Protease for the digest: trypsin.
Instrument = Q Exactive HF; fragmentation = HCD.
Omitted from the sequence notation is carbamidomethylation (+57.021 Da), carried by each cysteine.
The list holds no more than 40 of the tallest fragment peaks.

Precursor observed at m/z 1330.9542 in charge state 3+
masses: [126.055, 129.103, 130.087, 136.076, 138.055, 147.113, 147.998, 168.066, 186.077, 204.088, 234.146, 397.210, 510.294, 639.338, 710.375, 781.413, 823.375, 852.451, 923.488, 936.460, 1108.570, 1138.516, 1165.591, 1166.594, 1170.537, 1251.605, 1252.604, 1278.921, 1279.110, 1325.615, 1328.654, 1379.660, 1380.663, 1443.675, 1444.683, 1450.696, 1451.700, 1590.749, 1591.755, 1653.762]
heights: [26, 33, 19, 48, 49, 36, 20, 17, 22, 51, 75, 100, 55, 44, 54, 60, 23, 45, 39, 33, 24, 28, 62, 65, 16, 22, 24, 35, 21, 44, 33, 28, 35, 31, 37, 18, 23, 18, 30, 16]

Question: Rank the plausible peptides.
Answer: ASPSQSQHISDLQASDGSQGYQQFDYGGQAAAAEIYSK
P(correct): 0.99

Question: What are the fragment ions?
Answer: y3 397.210, y2 234.146, y12 iso1 1166.594, y12 1165.591, y7 781.413, y4 510.294, y6 710.375, immonium Y 136.076, y8 852.451, y5 639.338, y9 923.488, y14 iso1 1444.683, y1 147.113, b13 iso1 1380.663, b9 936.460, y1-H2O 129.103, y13 1328.654, y14 1443.675, y15 iso1 1591.755, b13 1379.660, b11 1138.516, b12 iso1 1252.604, y11 1108.570, b14 iso1 1451.700, b8 823.375, b12 1251.605, y1-NH3 130.087, y15 1590.749, b14 1450.696

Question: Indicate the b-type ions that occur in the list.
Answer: b8, b9, b11, b12, b13 and b14.

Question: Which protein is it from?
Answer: Uncharacterized protein (A0A8R2M5H8), residues 162 to 199.

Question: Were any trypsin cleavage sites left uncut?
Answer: The peptide contains none.